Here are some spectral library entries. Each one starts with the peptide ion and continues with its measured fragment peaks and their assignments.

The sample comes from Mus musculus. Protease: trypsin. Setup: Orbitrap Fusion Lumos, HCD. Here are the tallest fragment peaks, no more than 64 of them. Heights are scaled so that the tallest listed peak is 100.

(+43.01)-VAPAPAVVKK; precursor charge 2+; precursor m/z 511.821
```
129.102 (6) [y1-H2O+]
136.075 (6)
141.102 (7)
143.082 (22) [b1+]
146.080 (6)
147.112 (6) [y1+]
157.134 (28)
169.097 (16)
173.127 (7)
175.119 (15)
176.037 (7)
178.033 (8)
178.054 (8)
178.261 (9)
185.128 (16)
194.994 (7)
210.025 (37)
212.021 (91)
214.016 (23)
214.118 (6) [b2+]
253.093 (11)
262.151 (55)
278.051 (7)
280.047 (17)
296.062 (17)
298.058 (49)
300.057 (18)
304.175 (6)
316.069 (10)
321.155 (6)
321.221 (15) [y6++]
322.189 (10)
345.225 (6)
405.265 (36) [y8++]
419.729 (100)
440.785 (8) [y9++]
458.308 (6)
476.271 (7)
493.074 (13)
494.064 (15)
494.276 (9)
502.769 (10)
503.280 (7)
535.298 (8)
586.367 (22)
591.306 (7)
641.435 (33) [y6+]
691.345 (5)
692.344 (6)
693.349 (7)
701.394 (46)
712.474 (7) [y7+]
743.392 (6)
759.416 (11)
760.419 (44)
773.399 (12)
809.523 (36) [y8+]
821.409 (8)
837.400 (16)
838.442 (22)
839.455 (10)
844.428 (9)
880.565 (11) [y9+]
908.429 (11)
```
Est. probability: 85%